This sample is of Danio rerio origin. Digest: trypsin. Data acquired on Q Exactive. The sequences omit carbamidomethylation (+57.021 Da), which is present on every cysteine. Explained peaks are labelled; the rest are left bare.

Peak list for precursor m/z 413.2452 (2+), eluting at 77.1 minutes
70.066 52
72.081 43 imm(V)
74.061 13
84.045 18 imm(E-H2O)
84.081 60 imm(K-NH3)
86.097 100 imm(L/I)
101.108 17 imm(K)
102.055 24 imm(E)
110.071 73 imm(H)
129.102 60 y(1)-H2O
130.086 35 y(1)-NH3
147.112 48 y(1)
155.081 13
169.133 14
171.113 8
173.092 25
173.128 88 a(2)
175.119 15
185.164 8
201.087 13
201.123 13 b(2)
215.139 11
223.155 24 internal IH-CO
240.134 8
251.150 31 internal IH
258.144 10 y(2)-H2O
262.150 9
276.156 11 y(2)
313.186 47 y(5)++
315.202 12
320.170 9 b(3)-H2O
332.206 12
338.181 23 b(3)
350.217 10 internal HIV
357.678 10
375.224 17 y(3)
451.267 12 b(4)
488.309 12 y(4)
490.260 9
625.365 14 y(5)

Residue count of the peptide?
7 residues long.

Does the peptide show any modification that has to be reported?
No modification to report.

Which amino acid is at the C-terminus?
The residue is lysine (K).

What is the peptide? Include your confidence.
SIHIVEK
Probability correct: 0.99

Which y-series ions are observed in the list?
y1, y2, y3, y4 and y5.

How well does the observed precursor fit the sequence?
The calculated m/z comes out at 413.2451, for an error of +0.3 ppm.